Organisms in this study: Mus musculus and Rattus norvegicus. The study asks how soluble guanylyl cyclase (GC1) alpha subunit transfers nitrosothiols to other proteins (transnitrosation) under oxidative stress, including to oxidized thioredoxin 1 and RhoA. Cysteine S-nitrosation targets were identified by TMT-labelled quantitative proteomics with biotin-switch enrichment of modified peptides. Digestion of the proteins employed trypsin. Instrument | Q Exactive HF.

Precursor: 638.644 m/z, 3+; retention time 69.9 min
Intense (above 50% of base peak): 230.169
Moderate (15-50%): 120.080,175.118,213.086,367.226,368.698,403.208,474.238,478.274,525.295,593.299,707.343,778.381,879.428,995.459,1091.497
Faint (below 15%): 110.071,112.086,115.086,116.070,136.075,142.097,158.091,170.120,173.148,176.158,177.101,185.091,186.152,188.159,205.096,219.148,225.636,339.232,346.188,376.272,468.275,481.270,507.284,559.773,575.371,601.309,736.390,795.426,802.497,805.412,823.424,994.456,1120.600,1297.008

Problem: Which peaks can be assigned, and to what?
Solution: [(175.118, "y1"), (478.274, "y4"), (593.299, "y5"), (707.343, "y6"), (778.381, "y7"), (879.428, "y8"), (994.456, "y9"), (1091.497, "y10"), (367.226, "b1"), (468.275, "b2"), (525.295, "b3"), (736.390, "b5"), (368.698, "b5 2+"), (823.424, "b6"), (158.091, "y1-NH3"), (225.636, "b2-H2O 2+"), (507.284, "b3-H2O"), (805.412, "b6-H2O"), (403.208, "b6-H2O 2+"), (559.773, "b9-H2O 2+"), (339.232, "a1"), (795.426, "a6"), (177.101, "internal GF-CO"), (185.091, "internal SP"), (205.096, "internal GF"), (213.086, "internal PD"), (110.071, "imm H"), (112.086, "imm R-NH3"), (120.080, "imm F"), (230.169, "cleaved tag")]

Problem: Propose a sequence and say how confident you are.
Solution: (tmt)-HTGPNSPDTANDGFVR (confidence 0.99)

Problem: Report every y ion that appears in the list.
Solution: y1, y4, y5, y6, y7, y8, y9 and y10.

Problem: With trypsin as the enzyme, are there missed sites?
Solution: None were missed.

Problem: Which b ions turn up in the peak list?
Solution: b1, b2, b3, b5 and b6.